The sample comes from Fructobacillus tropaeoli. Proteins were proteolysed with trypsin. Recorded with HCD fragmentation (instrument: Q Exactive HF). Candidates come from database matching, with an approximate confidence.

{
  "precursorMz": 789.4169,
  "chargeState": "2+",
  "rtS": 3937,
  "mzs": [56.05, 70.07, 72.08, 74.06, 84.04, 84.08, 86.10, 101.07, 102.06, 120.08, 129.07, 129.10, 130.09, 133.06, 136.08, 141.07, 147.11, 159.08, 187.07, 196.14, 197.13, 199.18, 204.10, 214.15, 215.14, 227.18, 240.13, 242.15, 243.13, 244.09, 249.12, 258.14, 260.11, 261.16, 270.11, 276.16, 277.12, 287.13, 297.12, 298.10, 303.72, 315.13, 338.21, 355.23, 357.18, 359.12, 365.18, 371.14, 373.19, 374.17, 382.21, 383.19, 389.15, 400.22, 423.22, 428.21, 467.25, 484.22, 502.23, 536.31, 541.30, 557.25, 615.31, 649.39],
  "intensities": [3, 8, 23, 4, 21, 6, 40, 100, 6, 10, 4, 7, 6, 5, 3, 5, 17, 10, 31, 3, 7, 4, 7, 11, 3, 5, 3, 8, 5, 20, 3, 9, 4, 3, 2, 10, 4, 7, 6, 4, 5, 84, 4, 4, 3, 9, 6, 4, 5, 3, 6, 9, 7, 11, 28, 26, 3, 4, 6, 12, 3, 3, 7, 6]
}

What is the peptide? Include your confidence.
#1 ADQIIEMQLLFEK	99%

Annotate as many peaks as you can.
* 84.04 = Imm-E-H2O
* 84.08 = Imm-K-NH3
* 86.10 = Imm-L/I
* 101.07 = Imm-Q
* 102.06 = Imm-E
* 120.08 = Imm-F
* 129.10 = y1-H2O+
* 130.09 = y1-NH3+
* 147.11 = y1+
* 159.08 = a2+
* 187.07 = b2+
* 199.18 = internal II-CO
* 214.15 = internal QI-CO
* 215.14 = internal IE-CO
* 227.18 = internal II
* 242.15 = internal QI
* 243.13 = internal IE
* 244.09 = internal DQ
* 249.12 = internal FE-CO
* 258.14 = y2-H2O+
* 260.11 = internal MQ
* 261.16 = internal LF
* 276.16 = y2+
* 277.12 = internal FE
* 287.13 = a3+
* 297.12 = b3-H2O+
* 298.10 = b3-NH3+
* 315.13 = b3+
* 355.23 = internal QII
* 357.18 = internal DQI
* 371.14 = internal EMQ-H2O
* 373.19 = internal MQL
* 374.17 = internal IEM
* 389.15 = internal EMQ
* 400.22 = a4+
* 423.22 = y3+
* 428.21 = b4+
* 502.23 = internal IEMQ
* 536.31 = y4+
* 541.30 = b5+
* 649.39 = y5+

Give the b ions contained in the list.
b2, b3, b4 and b5.

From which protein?
Phosphoenolpyruvate carboxylase (ppcA, A0ABM9MYX5), residues 138 to 150.

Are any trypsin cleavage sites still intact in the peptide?
The peptide contains none.